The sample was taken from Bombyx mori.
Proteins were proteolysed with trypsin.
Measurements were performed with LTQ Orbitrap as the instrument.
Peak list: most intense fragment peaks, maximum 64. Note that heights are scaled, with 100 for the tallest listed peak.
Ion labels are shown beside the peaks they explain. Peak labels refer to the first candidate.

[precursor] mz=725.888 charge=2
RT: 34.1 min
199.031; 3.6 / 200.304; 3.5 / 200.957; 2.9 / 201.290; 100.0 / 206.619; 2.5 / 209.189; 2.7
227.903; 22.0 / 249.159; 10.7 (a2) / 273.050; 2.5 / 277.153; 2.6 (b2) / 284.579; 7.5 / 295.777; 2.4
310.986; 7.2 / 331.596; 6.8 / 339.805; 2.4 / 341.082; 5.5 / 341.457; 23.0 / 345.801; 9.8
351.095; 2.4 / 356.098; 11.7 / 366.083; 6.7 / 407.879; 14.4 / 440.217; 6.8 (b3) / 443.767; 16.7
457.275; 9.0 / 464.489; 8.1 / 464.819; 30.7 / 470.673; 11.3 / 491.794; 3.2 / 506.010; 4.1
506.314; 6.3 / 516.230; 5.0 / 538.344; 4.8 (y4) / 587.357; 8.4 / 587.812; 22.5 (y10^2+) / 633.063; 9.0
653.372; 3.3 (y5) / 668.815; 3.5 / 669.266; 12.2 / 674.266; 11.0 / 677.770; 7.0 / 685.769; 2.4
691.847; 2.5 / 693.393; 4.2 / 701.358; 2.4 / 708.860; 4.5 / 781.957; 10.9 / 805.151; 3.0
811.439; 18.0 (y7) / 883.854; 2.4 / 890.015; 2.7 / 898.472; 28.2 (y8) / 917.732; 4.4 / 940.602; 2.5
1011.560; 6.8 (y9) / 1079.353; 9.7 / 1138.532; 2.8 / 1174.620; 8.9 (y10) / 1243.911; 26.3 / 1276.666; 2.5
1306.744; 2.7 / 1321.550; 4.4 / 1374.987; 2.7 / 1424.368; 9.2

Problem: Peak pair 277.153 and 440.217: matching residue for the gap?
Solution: Peak-to-peak difference 163.064; matches tyrosine (Y), residue mass 163.063.

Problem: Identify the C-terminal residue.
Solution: Arginine, i.e. R.

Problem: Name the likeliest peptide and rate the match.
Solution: YIYLSGTDHIIR, 99%

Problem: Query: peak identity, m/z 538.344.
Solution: That's y4 at m/z 538.344, in other words the last 4 residues (HIIR), charge 1+.

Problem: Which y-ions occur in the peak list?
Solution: y4, y5, y7, y8, y9 and y10.